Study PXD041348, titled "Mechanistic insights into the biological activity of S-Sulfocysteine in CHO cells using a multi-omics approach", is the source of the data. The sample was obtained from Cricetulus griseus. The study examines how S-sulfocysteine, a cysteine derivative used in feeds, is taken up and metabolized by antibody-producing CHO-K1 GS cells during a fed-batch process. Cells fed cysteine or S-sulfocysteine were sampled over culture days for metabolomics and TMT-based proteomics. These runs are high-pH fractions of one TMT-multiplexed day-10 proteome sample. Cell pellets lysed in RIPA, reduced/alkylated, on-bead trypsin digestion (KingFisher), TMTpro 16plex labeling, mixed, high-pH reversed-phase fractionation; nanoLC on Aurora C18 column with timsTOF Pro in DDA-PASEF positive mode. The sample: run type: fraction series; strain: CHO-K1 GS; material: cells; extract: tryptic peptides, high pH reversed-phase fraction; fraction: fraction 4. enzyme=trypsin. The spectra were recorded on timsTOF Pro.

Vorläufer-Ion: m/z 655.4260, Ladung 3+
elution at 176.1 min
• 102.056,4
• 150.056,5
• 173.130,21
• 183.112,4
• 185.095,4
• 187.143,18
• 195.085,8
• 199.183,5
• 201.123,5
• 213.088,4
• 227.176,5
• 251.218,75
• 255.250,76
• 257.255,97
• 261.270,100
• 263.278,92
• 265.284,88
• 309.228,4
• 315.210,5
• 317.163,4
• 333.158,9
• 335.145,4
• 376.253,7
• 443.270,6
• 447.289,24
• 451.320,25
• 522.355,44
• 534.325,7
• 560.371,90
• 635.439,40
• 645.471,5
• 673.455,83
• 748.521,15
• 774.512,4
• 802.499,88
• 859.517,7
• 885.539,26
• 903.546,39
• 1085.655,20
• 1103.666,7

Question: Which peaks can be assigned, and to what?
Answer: 451.320 = y1, 522.355 = y2, 635.439 = y3, 748.521 = y4, 376.253 = b1, 447.289 = b2, 560.371 = b3, 673.455 = b4, 802.499 = b5, 903.546 = b6, 1103.666 = b8, 885.539 = b6-H2O, 1085.655 = b8-H2O, 173.130 = internal LS-CO, 183.112 = internal LS-H2O, 201.123 = internal LS, 227.176 = internal LL, 102.056 = immonium E

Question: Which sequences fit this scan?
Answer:
1. [TMTpro]-AALLETLSLLLAK[TMTpro], very strong, 99%

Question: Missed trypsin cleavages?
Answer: The peptide contains none.

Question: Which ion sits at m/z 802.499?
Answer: The ion at m/z 802.499 is b5, corresponding to the first 5 residues (AALLE), charge 1+.